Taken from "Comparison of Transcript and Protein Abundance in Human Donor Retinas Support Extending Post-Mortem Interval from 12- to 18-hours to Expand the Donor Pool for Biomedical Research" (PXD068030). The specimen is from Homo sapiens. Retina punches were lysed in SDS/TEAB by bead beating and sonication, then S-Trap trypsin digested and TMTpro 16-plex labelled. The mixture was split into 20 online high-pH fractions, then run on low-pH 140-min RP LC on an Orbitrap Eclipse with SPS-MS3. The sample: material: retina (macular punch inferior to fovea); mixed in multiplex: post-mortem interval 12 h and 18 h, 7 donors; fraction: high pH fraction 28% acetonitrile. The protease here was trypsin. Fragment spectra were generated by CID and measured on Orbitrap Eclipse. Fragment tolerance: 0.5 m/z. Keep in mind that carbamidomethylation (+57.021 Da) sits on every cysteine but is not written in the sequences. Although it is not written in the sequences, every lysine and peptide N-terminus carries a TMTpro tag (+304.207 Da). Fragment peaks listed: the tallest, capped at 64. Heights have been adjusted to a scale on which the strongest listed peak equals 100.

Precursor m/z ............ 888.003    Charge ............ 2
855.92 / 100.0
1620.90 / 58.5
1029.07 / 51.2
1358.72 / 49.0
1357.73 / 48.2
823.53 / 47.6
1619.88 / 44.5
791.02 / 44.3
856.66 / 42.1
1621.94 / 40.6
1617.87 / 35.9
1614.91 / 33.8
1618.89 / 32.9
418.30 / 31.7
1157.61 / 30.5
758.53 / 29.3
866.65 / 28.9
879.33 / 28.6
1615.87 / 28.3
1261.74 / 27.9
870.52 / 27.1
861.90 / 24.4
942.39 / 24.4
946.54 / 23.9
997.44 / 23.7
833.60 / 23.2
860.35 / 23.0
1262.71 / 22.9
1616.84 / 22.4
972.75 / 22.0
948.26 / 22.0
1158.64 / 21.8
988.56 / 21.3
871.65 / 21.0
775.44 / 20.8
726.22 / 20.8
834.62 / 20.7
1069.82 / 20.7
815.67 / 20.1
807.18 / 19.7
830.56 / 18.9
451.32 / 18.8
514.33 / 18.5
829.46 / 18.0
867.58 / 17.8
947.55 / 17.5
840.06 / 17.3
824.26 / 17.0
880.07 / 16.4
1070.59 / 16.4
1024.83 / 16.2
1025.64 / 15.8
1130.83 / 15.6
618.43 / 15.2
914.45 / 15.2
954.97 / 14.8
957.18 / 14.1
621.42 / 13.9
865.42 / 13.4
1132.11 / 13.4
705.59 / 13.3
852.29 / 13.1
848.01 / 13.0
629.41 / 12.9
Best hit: LSLSQLNSNPELR 0.99
Modified residues: only the fixed ones | Chemical formula: C70[13C]7H132N20[15N]2O25 | Calculated mass: 1773.9910 Da | Explained intensity: 24% | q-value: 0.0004 | Protein: Prominin-1 (PROM1, O43490) | Position in protein: 321-333 | Organism: Homo sapiens | Measured neutral mass: 1773.991 Da | Residues whose order the peaks leave open: S2-L3, N7-N9, E11-R13
Annotated peaks: 1358.72 b(10), 1357.73 y(12), 418.30 b(1), 1157.61 y(10), 1261.74 b(9), 942.39 y(8), 946.54 b(6), 833.60 b(5), 1262.71 b(9) M+1, 1158.64 y(10) M+1, 514.33 y(4), 829.46 y(7), 947.55 b(6) M+1, 1070.59 y(9), 618.43 b(3), 705.59 b(4)